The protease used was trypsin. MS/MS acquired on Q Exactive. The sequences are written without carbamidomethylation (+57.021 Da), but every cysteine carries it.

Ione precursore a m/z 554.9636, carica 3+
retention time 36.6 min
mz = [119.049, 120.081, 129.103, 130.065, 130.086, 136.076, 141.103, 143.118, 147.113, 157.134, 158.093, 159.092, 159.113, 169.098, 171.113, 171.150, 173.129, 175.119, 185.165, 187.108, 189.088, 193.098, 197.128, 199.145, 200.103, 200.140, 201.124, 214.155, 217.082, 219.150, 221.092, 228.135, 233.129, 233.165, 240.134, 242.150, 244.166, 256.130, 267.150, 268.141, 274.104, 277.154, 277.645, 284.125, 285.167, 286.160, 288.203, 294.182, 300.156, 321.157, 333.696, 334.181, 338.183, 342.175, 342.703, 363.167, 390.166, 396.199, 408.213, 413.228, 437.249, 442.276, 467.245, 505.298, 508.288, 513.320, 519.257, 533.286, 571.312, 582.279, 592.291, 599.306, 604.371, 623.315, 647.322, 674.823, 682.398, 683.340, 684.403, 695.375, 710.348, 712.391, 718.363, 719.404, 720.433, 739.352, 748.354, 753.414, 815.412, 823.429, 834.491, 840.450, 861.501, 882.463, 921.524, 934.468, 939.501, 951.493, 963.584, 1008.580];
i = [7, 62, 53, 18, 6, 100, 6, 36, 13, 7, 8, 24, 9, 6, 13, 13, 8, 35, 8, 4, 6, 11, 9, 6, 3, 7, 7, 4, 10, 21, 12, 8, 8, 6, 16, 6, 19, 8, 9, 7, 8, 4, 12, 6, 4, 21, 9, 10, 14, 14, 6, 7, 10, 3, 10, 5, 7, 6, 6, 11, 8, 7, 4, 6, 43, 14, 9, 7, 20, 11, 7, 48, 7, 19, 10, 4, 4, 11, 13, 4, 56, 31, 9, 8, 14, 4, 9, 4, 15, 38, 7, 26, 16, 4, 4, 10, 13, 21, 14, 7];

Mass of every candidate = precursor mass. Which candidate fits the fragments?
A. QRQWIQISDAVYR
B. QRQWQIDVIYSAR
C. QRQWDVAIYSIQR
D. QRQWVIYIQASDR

Option A: QRQWIQISDAVYR. How many b and y ions does each candidate match? 14 for A, 7 for B, 5 for C and 5 for D.

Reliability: 0.99
Fragment annotation: 136.076 (imm Y) | 710.348 (y6) | 599.306 (b4) | 508.288 (y4) | 823.429 (y7) | 143.118 (AV-CO internal) | 175.119 (y1) | 712.391 (b5) | 840.450 (b6) | 159.092 (imm W) | 951.493 (y8) | 571.312 (a4) | 623.315 (y5) | 300.156 (b4 2+) | 321.157 (y2-NH3) | 171.113 (AV internal) | 413.228 (b3) | 582.279 (b4-NH3) | 338.183 (y2) | 934.468 (y8-NH3) | 274.104 (SDA internal) | 158.093 (y1-NH3) | 173.129 (IS-CO internal) | 437.249 (y3) | 268.141 (b2-NH3) | 201.124 (IS internal) | 396.199 (b3-NH3) | 242.150 (IQ internal) | 285.167 (b2) | 467.245 (y8-H2O 2+) | 214.155 (IQ-CO internal)